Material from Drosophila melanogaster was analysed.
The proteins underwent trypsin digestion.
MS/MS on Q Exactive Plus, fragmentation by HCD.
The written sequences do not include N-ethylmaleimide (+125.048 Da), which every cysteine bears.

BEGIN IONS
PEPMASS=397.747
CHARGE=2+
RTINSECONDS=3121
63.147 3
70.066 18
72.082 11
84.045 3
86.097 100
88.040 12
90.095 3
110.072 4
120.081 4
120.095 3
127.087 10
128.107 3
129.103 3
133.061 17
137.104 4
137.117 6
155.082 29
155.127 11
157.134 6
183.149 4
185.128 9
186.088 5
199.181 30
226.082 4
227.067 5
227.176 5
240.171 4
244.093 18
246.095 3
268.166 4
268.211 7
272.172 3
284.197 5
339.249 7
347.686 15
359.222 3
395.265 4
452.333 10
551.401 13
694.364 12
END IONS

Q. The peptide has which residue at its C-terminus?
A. Lysine, written K.

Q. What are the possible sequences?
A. {"DQVLALK[Label:13C(6)15N(2)]": "99%"}

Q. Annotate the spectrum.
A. 72.082 -> V immonium, 84.045 -> Q-17 immonium, 86.097 -> L/I immonium, 88.040 -> a(1), 137.117 -> y(1)-18, 155.127 -> y(1), 157.134 -> int. LA-28, 185.128 -> int. LA, 226.082 -> b(2)-18, 227.067 -> b(2)-17, 244.093 -> b(2), 268.211 -> y(2), 284.197 -> int. VLA, 339.249 -> y(3), 452.333 -> y(4), 551.401 -> y(5)

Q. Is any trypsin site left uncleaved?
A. None were missed.